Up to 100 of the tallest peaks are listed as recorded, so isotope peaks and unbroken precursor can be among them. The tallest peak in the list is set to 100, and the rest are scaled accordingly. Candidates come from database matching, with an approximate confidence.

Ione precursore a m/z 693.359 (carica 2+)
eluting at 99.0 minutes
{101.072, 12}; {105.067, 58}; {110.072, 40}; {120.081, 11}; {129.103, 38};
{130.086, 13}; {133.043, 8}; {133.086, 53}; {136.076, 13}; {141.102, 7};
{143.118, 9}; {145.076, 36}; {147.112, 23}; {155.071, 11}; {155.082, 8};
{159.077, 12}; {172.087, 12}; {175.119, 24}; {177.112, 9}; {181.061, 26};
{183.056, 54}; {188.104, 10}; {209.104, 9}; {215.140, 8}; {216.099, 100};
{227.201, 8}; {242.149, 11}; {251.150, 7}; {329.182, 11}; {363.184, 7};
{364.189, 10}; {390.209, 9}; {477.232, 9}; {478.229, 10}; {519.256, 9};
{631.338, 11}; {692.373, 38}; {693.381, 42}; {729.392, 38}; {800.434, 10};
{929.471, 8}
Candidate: SQLQEAPLE[Carbamidomethyl]WK (moderate)
Observed mass: 1384.703 Da
Fragment matches:
- 101.072: imm(Q)
- 129.103: y1-H2O
- 130.086: y1-NH3
- 147.112: y1
- 188.104: a2
- 216.099: b2
- 329.182: b3
- 519.256: y3
- 729.392: y5
- 800.434: y6
- 929.471: y7

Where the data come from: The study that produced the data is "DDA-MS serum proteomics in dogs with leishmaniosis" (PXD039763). In terms of species, the sample is from Canis lupus familiaris. Pooled serum digested with trypsin, optionally ProteoMiner-enriched or SCX-fractionated (100, 200, 400 mM NH4HCO3); iRT peptides added; nanoLC 120 min gradient, Q Exactive Plus DDA Top10. Sample details: material: serum; extract: SCX elution 100 mM NH4HCO3. Digestion of the proteins employed trypsin.